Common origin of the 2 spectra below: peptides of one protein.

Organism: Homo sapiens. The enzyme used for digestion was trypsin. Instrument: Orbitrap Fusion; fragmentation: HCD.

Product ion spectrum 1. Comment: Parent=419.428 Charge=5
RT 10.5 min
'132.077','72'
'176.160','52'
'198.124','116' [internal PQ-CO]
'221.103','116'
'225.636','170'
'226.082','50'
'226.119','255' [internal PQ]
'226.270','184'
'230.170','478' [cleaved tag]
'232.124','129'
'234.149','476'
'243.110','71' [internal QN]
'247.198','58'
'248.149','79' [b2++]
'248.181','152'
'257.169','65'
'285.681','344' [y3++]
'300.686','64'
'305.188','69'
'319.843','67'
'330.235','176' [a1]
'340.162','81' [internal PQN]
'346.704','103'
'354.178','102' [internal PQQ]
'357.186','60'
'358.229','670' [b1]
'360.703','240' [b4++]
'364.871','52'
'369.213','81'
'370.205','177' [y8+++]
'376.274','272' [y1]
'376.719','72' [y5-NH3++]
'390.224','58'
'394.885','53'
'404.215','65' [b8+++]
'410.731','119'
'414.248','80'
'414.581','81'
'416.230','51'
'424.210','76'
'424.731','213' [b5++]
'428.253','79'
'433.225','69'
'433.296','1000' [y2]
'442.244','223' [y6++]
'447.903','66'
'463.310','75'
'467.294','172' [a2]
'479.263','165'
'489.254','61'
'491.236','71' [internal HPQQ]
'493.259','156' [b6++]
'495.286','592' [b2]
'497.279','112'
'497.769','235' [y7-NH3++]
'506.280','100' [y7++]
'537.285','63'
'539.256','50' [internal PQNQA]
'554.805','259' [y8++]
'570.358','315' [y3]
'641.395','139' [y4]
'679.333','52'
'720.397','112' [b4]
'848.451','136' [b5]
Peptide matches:
  [TMT6plex]-QHPQQHPQNQAHGK[TMT6plex], probability 99%

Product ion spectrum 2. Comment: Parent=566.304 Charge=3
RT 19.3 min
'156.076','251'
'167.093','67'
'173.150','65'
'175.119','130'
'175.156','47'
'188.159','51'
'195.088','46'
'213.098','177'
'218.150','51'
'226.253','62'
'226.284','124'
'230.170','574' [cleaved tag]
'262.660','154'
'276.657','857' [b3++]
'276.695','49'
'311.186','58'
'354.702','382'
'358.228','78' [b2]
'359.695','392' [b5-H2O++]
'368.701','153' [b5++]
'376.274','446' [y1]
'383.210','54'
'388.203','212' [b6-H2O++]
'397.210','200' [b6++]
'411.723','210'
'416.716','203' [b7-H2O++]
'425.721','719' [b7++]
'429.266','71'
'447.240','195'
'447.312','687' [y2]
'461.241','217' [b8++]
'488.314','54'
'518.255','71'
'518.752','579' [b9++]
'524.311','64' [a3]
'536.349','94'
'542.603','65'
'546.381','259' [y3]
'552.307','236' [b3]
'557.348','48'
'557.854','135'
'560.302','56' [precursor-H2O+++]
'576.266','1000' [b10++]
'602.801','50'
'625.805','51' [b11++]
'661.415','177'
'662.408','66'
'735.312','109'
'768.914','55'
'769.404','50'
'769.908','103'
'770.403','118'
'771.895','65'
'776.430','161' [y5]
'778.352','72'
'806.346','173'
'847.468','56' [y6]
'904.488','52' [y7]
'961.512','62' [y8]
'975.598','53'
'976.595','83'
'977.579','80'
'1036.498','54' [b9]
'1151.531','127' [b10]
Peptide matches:
  [TMT6plex]-GAH[Carbamidomethyl]PSGGADDVAK[TMT6plex], probability 90%

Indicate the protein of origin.
Cytoskeleton-associated protein 4 (CKAP4, Q07065).

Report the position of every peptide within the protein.
GAHPSGGADDVAK (22-34), QHPQQHPQNQAHGK (53-66).

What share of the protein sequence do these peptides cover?
They cover 27 of 602 residues (4%).